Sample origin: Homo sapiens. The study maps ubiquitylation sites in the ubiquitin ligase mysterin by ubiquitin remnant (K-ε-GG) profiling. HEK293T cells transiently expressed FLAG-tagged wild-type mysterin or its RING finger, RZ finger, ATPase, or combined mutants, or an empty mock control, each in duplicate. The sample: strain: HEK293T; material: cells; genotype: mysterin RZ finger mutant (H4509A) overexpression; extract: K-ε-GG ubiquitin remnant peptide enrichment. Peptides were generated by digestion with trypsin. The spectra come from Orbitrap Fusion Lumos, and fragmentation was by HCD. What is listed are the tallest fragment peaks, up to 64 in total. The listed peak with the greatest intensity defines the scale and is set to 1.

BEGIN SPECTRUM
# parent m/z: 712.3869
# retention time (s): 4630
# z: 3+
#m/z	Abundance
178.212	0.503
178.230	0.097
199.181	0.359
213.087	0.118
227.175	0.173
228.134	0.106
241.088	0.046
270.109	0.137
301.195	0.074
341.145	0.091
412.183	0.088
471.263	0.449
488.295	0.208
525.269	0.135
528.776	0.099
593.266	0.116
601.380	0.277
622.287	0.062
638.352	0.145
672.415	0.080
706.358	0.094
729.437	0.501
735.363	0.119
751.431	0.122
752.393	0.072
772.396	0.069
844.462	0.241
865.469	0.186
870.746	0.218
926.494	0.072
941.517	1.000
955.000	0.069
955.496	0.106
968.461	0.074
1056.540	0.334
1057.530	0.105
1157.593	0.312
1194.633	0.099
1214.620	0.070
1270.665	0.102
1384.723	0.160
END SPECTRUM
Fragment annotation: a2 = 199.18; int PD = 213.09; b2 = 227.18; int IN = 228.13; int GPD = 270.11; y4++ = 301.20; int GPDA = 341.15; y8++ = 471.26; y3 = 488.30; int PDGALA = 525.27; y9++ = 528.78; y4 = 601.38; b7 = 638.35; y5 = 672.42; y6 = 729.44; b8 = 751.43; y7 = 844.46; b9 = 865.47; y17++ = 926.49; y8 = 941.52; y18++ = 955.00; y18++ isotope = 955.50; y9 = 1056.54; y10 = 1157.59; b12 = 1194.63; y11 = 1270.67; y12 = 1384.72
ID: LLGPDAAINLTDPDGALAK(gg)R
Chance of being right: 99%
PTMs: a diglycine remnant of ubiquitin on K19
Precursor mass error: +0.3 ppm
Bond coverage: 13 of 19
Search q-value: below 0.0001